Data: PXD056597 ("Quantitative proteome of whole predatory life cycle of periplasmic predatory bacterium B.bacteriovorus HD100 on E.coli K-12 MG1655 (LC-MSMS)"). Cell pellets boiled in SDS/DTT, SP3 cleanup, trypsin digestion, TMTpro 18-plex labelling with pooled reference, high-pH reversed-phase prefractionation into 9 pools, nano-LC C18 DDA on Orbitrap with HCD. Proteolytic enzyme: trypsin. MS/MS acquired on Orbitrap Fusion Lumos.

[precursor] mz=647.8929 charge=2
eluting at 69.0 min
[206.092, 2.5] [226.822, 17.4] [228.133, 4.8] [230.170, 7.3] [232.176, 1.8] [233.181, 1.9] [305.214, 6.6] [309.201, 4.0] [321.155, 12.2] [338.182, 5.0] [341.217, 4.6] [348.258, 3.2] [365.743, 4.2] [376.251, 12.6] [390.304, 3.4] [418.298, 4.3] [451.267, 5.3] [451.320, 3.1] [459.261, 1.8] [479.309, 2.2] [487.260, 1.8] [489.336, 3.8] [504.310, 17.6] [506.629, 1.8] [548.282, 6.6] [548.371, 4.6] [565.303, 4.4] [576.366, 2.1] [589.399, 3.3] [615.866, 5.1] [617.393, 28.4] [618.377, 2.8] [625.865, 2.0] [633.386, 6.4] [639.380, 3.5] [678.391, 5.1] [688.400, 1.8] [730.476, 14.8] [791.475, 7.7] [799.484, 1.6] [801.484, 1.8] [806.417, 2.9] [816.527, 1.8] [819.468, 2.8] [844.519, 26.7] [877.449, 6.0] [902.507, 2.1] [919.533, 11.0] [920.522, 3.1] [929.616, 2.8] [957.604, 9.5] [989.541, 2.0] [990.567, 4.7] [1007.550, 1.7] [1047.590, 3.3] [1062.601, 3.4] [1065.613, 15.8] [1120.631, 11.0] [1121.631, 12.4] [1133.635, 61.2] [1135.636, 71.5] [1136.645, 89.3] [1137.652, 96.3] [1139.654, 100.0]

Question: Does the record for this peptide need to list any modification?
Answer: Yes, as follows: a TMTpro tag on the N-terminus.

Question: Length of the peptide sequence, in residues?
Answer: 8 amino acid residues.

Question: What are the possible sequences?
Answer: (+304.21)-AQLLNIYR
Est. probability: 0.99
Could also be: none found

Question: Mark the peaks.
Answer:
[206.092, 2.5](?) [226.822, 17.4](?) [228.133, 4.8](?) [230.170, 7.3](?) [232.176, 1.8](?) [233.181, 1.9](?) [305.214, 6.6](cleaved tag) [309.201, 4.0](?) [321.155, 12.2](y2-NH3) [338.182, 5.0](y2) [341.217, 4.6](int LLN) [348.258, 3.2](a1) [365.743, 4.2](?) [376.251, 12.6](b1) [390.304, 3.4](?) [418.298, 4.3](?) [451.267, 5.3](y3) [451.320, 3.1](?) [459.261, 1.8](?) [479.309, 2.2](?) [487.260, 1.8](?) [489.336, 3.8](?) [504.310, 17.6](b2) [506.629, 1.8](?) [548.282, 6.6](y4-NH3) [548.371, 4.6](?) [565.303, 4.4](y4) [576.366, 2.1](?) [589.399, 3.3](a3) [615.866, 5.1](?) [617.393, 28.4](b3) [618.377, 2.8](?) [625.865, 2.0](?) [633.386, 6.4](?) [639.380, 3.5](prec-NH3++) [678.391, 5.1](y5) [688.400, 1.8](?) [730.476, 14.8](b4) [791.475, 7.7](y6) [799.484, 1.6](?) [801.484, 1.8](?) [806.417, 2.9](?) [816.527, 1.8](a5) [819.468, 2.8](?) [844.519, 26.7](b5) [877.449, 6.0](?) [902.507, 2.1](y7-NH3) [919.533, 11.0](y7) [920.522, 3.1](?) [929.616, 2.8](?) [957.604, 9.5](b6) [989.541, 2.0](?) [990.567, 4.7](?) [1007.550, 1.7](?) [1047.590, 3.3](?) [1062.601, 3.4](?) [1065.613, 15.8](?) [1120.631, 11.0](?) [1121.631, 12.4](?) [1133.635, 61.2](?) [1135.636, 71.5](?) [1136.645, 89.3](?) [1137.652, 96.3](?) [1139.654, 100.0](?)
Probable co-eluting peptide: (+304.21)-LASGWTSLR [z=2] - b2 489.336, b3 576.366, b4 633.386, y7 806.417, b5 819.468, y8 877.449, b7 1007.550, b8 1120.631